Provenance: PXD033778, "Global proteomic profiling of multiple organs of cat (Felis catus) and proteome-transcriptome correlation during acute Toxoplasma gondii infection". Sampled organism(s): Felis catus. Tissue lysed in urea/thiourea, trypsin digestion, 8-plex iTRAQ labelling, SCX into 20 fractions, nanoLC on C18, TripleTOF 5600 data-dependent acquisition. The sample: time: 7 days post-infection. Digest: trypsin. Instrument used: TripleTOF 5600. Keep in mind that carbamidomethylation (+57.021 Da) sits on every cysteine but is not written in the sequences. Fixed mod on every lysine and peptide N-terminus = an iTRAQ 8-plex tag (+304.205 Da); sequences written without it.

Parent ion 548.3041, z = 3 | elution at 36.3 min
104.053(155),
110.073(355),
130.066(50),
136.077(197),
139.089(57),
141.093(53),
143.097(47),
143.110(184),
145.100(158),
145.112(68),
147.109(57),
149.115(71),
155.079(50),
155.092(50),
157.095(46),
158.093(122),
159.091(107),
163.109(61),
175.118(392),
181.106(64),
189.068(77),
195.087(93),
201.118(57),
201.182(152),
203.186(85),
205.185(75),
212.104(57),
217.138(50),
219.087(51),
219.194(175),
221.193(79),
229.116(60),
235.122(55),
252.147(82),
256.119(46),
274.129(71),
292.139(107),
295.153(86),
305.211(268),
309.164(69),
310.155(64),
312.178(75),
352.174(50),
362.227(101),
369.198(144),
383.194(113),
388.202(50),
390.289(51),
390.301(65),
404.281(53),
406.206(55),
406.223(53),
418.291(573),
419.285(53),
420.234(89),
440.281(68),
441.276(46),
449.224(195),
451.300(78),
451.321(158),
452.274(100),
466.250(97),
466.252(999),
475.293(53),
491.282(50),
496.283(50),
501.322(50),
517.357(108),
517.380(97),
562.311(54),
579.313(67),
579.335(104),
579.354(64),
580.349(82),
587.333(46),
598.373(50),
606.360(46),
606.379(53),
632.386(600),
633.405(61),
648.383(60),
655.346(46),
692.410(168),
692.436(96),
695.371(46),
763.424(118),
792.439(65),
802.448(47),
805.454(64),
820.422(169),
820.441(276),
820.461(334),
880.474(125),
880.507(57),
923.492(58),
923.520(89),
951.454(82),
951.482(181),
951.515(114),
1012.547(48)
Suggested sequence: LVDMGMLLPGHR
ID confidence: 99%
Modifications: only the fixed ones; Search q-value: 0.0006; Protein match: ArfGAP with RhoGAP domain, ankyrin repeat and PH domain 1 (ARAP1, A0ABI7ZJL3); Taxon: Felis catus; Measured neutral mass: 1641.890 Da; Order not fixed by the main ion series: none
Peak assignments: imm. M at 104.053 | imm. H at 110.073 | PG internal at 155.079 | y1-NH3 at 158.093 | y1 at 175.118 | MG internal at 189.068 | GH internal at 195.087 | PGH internal at 292.139 | y2-NH3 at 295.153 | intact tag at 305.211 | y2 at 312.178 | y3-NH3 at 352.174 | y3 at 369.198 | a1 at 390.301 | b1 at 418.291 | y4-NH3 at 449.224 | y4 at 466.252 | b2 at 517.357 | y5-NH3 at 562.311 | y5 at 579.335 | b3 at 632.386 | y6 at 692.410 | b4 at 763.424 | b5-H2O at 802.448 | b5 at 820.461 | y8 at 880.474 | a6 at 923.492 | b6 at 951.482